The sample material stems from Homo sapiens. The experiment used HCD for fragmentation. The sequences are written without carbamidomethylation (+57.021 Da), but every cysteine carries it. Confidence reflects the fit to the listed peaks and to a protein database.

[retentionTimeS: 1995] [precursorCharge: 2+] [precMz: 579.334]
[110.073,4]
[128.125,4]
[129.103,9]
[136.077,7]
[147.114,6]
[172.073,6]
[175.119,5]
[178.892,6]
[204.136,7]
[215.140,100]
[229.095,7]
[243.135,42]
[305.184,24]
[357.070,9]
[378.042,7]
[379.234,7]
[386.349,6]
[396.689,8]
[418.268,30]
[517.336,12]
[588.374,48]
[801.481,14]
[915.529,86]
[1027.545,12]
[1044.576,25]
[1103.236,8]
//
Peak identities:
- 147.114: y1
- 204.136: y2
- 305.184: y3
- 418.268: y4
- 517.336: y5
- 588.374: y6
- 801.481: y9
- 915.529: y10
- 1044.576: y11
- 243.135: b2
- 129.103: y1-H2O
- 1027.545: y11-NH3
- 215.140: a2
- 172.073: NG internal
- 229.095: NGG internal
Candidate: IENGGVAVLTGK
Estimated probability: 99%
Modified residues: none | Chemical formula: C50H88N14O17 | Calculated mass: 1156.6452 Da | Share of listed intensity explained: 86% | Bond coverage: 9 of 11 | Source protein: Apoptosis-inducing factor 1, mitochondrial (AIFM1, O95831) | Position in protein: 220-231 | Order taken from the database: G4-V6